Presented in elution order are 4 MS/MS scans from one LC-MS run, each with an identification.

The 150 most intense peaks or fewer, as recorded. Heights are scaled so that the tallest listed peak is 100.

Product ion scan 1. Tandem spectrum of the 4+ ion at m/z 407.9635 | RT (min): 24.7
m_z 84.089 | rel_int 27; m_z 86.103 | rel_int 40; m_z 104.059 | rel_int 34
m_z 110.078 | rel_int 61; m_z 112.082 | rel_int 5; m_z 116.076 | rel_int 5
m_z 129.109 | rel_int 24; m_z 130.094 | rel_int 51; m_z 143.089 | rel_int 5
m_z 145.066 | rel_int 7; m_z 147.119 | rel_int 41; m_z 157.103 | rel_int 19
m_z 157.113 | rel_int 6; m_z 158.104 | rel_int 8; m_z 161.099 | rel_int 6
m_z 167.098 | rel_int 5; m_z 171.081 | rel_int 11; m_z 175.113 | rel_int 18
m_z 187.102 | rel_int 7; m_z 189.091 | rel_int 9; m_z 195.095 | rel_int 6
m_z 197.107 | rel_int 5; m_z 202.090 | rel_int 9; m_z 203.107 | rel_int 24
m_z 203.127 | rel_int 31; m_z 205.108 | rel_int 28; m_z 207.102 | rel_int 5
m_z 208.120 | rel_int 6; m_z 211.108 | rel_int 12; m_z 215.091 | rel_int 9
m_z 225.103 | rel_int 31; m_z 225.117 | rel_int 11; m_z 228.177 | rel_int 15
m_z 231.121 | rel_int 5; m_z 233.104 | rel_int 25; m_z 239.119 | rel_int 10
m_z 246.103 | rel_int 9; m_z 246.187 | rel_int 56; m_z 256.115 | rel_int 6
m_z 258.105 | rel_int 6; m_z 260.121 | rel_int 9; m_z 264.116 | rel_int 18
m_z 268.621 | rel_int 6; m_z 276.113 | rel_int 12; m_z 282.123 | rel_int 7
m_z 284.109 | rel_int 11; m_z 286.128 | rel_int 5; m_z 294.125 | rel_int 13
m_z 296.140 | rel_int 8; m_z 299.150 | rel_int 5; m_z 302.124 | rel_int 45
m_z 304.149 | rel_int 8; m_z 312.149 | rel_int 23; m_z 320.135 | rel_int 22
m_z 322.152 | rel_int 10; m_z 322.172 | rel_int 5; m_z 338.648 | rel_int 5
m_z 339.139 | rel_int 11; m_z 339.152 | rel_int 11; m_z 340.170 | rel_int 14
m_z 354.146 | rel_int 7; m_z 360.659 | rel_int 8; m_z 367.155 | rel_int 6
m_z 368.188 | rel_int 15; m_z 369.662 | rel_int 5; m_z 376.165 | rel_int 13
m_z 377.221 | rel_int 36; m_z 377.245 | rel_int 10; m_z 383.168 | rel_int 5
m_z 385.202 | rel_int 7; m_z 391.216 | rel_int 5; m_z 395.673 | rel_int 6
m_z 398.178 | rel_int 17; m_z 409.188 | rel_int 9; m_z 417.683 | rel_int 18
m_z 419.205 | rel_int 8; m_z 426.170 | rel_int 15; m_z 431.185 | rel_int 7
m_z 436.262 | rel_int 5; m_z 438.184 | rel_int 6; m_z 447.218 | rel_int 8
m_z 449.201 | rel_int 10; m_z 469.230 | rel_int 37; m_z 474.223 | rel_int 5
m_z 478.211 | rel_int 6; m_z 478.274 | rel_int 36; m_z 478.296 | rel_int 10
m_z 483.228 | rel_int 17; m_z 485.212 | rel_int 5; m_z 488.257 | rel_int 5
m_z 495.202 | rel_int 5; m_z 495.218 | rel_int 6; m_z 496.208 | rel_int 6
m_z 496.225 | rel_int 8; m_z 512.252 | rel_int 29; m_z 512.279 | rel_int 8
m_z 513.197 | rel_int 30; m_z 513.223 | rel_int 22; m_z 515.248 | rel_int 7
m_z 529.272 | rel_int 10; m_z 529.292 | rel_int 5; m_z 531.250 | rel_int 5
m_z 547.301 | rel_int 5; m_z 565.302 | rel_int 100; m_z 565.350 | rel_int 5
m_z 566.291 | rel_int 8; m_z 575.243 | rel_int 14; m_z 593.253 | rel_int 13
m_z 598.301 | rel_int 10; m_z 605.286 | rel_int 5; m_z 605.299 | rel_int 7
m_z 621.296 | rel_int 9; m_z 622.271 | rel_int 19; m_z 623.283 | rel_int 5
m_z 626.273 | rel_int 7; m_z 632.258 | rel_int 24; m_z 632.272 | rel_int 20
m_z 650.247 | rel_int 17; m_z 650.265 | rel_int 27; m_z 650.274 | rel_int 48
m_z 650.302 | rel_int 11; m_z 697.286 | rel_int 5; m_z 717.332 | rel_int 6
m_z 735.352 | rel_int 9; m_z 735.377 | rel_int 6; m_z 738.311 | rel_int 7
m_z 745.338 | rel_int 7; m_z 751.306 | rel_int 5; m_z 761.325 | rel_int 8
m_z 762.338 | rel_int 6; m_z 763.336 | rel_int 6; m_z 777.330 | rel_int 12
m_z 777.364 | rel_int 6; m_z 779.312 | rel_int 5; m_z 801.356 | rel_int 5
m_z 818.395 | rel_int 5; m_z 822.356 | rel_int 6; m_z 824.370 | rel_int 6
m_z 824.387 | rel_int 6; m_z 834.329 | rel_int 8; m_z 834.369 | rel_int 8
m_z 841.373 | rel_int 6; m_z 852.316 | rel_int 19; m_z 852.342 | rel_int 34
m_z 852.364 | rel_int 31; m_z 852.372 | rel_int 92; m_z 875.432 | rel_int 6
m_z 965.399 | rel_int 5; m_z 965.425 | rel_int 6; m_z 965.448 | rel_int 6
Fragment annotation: 565.302 is y5 | 246.187 is y2 | 377.221 is y3 | 478.274 is y4 | 852.364 is b9 | 203.107 is b2 | 417.683 is b9-H2O 2+ | 483.228 is b10 2+ | 398.178 is b8 2+ | 777.330 is b8-H2O | 322.152 is b3-H2O | 834.369 is b9-H2O | 360.659 is b7-H2O 2+ | 738.311 is b7 | 496.208 is b5-H2O | 824.370 is a9 | 965.448 is b10 | 547.301 is y5-H2O | 369.662 is b7 2+ | 474.223 is b10-H2O 2+
Likeliest peptide: TTHSSHSGGLVSTMVK
Est. probability: 90%

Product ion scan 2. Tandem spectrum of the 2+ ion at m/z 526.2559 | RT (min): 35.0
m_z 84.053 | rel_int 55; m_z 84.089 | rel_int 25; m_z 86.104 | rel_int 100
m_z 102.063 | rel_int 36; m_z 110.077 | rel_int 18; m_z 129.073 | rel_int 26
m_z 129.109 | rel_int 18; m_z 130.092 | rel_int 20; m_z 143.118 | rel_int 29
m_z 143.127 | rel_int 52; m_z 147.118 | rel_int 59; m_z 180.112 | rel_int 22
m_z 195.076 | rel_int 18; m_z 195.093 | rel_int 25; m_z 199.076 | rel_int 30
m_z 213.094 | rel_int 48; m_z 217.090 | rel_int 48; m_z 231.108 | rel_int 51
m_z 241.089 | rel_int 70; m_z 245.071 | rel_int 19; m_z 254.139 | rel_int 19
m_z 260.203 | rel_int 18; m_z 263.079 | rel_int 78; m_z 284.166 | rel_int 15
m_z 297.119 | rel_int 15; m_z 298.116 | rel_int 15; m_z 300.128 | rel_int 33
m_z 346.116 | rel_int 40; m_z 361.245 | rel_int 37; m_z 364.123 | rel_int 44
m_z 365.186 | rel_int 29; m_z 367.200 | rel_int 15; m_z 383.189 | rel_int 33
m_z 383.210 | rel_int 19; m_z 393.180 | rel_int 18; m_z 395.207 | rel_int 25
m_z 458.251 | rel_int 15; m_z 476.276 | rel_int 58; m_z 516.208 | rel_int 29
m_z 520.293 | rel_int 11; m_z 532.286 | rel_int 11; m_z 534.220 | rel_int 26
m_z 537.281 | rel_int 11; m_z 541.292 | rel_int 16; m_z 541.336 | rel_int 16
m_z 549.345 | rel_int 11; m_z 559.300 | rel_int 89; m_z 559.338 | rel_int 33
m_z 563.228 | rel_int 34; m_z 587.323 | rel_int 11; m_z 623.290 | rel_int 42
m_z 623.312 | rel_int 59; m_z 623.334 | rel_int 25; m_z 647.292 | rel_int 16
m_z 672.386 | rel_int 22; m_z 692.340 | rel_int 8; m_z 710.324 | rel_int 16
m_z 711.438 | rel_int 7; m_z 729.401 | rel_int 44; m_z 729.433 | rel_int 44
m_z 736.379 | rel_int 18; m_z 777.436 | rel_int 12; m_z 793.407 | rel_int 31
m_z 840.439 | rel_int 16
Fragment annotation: 623.312 is y5 | 476.276 is y4 | 361.245 is y3 | 793.407 is y7 | 736.379 is y6
Likeliest peptide: EEGIM(ox)DTIK
Est. probability: 90%

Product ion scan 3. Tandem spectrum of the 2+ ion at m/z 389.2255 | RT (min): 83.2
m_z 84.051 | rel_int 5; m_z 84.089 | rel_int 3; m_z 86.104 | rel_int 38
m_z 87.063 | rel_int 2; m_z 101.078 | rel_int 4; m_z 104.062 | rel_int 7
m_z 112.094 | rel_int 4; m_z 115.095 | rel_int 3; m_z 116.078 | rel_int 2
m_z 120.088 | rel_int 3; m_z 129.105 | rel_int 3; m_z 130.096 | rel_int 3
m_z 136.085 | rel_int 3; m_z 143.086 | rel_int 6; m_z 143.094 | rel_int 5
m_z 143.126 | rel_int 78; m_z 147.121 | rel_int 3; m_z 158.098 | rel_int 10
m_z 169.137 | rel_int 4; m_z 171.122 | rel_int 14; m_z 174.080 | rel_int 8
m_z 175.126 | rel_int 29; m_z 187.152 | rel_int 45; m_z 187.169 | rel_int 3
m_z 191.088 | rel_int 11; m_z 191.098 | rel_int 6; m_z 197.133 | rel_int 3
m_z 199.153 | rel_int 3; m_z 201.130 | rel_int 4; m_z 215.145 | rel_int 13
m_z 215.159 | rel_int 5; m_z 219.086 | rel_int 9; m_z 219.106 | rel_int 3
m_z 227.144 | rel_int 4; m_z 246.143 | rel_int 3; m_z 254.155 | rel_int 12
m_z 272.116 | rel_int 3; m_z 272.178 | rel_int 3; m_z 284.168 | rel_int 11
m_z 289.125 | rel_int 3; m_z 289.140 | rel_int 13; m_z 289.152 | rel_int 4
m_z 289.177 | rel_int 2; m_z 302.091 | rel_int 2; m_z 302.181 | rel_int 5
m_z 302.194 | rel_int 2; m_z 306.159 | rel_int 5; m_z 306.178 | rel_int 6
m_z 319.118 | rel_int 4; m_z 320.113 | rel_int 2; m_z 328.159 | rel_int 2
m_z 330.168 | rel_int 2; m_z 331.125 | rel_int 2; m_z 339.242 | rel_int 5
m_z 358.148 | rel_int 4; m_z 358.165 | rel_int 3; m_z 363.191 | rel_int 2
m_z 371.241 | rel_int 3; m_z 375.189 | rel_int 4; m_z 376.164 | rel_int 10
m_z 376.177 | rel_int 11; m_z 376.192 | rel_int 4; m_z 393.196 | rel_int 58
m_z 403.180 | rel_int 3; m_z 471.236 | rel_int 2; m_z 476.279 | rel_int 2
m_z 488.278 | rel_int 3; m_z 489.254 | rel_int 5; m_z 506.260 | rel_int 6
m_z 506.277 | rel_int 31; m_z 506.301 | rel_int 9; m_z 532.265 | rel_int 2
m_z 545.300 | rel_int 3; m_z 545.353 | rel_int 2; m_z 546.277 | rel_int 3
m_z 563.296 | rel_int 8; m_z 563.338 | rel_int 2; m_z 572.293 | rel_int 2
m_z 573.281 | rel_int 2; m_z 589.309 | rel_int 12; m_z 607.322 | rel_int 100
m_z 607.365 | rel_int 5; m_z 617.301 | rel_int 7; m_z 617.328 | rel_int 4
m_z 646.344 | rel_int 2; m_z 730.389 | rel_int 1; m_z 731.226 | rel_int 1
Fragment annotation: 607.322 is y5 | 393.196 is y3 | 506.277 is y4 | 254.155 is b3-H2O | 589.309 is y5-H2O | 376.164 is y3-NH3 | 306.159 is y2 | 489.254 is y4-NH3
Likeliest peptide: GITLSMR
Est. probability: 95%

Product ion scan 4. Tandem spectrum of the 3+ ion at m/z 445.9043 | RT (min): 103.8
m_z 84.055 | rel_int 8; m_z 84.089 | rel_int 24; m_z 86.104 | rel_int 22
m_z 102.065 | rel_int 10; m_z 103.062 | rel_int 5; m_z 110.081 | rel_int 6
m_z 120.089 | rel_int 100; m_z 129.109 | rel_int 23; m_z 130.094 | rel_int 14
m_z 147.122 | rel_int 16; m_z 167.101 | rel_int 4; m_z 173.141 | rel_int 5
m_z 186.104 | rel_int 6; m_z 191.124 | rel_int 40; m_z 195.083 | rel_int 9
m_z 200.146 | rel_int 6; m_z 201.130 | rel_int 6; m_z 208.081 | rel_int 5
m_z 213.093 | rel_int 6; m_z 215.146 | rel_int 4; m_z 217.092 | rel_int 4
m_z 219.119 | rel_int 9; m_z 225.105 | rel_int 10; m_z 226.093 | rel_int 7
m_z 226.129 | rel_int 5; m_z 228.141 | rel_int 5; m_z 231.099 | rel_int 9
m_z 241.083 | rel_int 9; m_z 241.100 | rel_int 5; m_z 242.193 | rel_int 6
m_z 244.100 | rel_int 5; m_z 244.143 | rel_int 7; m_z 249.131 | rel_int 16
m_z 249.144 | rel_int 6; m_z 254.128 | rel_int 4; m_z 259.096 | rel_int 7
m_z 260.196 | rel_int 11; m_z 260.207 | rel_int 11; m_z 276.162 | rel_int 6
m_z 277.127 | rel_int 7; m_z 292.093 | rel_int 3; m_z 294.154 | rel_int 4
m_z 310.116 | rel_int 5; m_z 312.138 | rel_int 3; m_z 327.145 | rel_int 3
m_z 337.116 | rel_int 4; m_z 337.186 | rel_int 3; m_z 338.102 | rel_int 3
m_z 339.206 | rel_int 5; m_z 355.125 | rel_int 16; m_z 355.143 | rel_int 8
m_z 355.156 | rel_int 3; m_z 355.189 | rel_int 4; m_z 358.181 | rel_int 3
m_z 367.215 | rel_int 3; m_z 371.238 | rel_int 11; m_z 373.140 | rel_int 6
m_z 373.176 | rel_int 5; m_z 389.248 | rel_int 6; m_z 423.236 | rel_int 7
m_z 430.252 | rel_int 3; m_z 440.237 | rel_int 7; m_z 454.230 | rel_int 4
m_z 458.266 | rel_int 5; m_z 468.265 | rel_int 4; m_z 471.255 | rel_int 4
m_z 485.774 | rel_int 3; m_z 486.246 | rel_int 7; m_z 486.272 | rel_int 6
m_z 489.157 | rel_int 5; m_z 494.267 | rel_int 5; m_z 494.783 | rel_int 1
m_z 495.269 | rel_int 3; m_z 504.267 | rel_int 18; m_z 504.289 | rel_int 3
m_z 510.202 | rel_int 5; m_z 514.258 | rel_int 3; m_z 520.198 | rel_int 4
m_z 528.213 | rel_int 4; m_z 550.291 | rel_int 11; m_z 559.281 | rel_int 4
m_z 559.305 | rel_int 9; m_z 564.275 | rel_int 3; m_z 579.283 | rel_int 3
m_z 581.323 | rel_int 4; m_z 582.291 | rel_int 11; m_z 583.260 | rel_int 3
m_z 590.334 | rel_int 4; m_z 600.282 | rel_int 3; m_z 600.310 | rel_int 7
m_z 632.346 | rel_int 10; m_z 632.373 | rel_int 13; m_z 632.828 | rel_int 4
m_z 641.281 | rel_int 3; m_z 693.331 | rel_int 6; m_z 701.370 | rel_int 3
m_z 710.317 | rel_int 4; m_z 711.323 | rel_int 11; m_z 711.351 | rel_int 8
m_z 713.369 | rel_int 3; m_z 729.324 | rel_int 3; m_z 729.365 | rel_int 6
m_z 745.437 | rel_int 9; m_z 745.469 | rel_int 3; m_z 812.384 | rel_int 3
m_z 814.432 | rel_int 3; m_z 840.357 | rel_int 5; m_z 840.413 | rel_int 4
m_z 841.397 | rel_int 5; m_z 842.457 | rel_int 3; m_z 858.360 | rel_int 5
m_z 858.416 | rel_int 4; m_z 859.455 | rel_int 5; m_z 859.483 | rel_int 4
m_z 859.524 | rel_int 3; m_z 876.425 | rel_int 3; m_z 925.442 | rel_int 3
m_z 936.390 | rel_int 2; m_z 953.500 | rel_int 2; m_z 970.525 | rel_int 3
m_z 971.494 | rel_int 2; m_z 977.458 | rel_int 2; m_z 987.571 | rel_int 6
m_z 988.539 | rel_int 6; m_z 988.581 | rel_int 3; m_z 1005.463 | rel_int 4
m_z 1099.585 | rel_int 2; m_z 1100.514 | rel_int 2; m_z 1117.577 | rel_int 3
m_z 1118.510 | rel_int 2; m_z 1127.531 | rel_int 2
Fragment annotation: 504.267 is y4 | 632.373 is y5 | 260.196 is y2 | 550.291 is y9-H2O 2+ | 745.437 is y6 | 988.539 is y8 | 389.248 is y3 | 559.281 is y9 2+ | 632.828 is y10 2+ | 859.483 is y7 | 842.457 is y7-NH3 | 430.252 is y7 2+ | 485.774 is y8-H2O 2+ | 970.525 is y8-H2O | 1117.577 is y9 | 1099.585 is y9-H2O | 971.494 is y8-NH3
Likeliest peptide: AFEENLKDEIK
Est. probability: 90%

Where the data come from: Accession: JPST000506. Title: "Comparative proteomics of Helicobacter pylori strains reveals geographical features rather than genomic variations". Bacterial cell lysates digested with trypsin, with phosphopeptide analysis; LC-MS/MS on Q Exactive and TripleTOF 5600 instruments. The sample: organism: Helicobacter pylori. Digestion of the proteins employed trypsin.